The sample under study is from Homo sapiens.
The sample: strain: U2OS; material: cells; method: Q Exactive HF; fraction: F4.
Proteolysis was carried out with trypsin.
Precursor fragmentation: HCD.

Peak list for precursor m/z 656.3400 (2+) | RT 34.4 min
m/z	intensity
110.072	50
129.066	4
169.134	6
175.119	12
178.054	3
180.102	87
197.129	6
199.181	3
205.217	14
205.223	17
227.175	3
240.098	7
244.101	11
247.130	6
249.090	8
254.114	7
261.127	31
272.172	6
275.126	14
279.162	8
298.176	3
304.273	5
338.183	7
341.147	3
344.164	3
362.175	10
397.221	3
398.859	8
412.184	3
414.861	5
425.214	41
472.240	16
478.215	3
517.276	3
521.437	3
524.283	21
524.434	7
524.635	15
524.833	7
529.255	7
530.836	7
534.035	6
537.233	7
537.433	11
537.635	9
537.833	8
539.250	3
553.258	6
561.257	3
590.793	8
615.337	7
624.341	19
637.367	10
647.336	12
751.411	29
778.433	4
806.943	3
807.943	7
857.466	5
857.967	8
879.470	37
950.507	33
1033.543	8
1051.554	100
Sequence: LM(ox)TAQNLVSYR
Certainty: very strong
Mods: oxidation on M2
Chemical formula: C56H94N16O18S
Monoisotopic mass: 1310.6653 Da
Explained intensity: 49%
Observed mass: 1310.665 Da
Order taken from the database: L1-M2
Assigned peaks:
175.119 y1
197.129 b2-CH4SO
249.090 M(ox)T internal
261.127 b2
298.176 b3-CH4SO
338.183 y2
344.164 b3-H2O
362.175 b3
425.214 y3
517.276 y9-H2O++
524.283 y4
590.793 y10-H2O++
624.341 precursor-CH4SO++
637.367 y5
647.336 precursor-H2O++
751.411 y6
879.470 y7
950.507 y8
1033.543 y9-H2O
1051.554 y9